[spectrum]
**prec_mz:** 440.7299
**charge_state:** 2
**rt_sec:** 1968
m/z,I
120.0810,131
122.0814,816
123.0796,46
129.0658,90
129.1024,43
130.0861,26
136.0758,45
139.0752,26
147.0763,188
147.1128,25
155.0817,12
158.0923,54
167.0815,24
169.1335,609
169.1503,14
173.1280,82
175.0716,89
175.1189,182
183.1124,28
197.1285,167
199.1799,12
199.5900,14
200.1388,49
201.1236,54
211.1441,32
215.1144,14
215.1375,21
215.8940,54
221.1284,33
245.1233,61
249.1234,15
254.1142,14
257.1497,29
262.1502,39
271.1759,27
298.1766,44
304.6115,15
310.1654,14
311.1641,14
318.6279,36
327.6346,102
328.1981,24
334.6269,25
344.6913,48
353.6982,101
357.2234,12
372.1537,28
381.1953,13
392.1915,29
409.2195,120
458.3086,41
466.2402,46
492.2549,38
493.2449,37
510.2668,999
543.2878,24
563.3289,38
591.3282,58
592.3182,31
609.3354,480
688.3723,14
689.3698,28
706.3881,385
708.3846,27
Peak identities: immonium F 120.0810 | a2 147.0763 | y1-NH3 158.0923 | int PV-CO 169.1335 | int VT-CO 173.1280 | b2 175.0716 | y1 175.1189 | int VT-H2O 183.1124 | int PV 197.1285 | int VT 201.1236 | int TF-CO 221.1284 | y2-NH3 245.1233 | int TF 249.1234 | b3-H2O 254.1142 | y2 262.1502 | int PVT 298.1766 | y6-H2O^2 344.6913 | y6^2 353.6982 | y3-NH3 392.1915 | y3 409.2195 | y4-H2O 492.2549 | y4-NH3 493.2449 | y4 510.2668 | y5-H2O 591.3282 | y5 609.3354 | y6-H2O 688.3723 | y6 706.3881
Proposed sequence: SSPVTFSR (0.99)
Monoisotopic mass: 879.4450 Da
Mass error: +0.2 ppm
Intensity explained: 68%
Backbone bonds with an ion: 6 of 7
Measured neutral mass: 879.445 Da
Residues the ladder does not order: none

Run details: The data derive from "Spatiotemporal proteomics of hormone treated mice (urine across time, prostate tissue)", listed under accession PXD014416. The sample derives from Mus musculus. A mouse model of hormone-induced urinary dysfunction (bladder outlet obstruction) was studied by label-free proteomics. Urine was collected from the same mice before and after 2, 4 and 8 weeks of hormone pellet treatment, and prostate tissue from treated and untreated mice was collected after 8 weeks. Sample conditions: material: urine; treatment: untreated (before hormone pellet); time: 0 weeks. Cleaved with trypsin. Acquired on Q Exactive with HCD.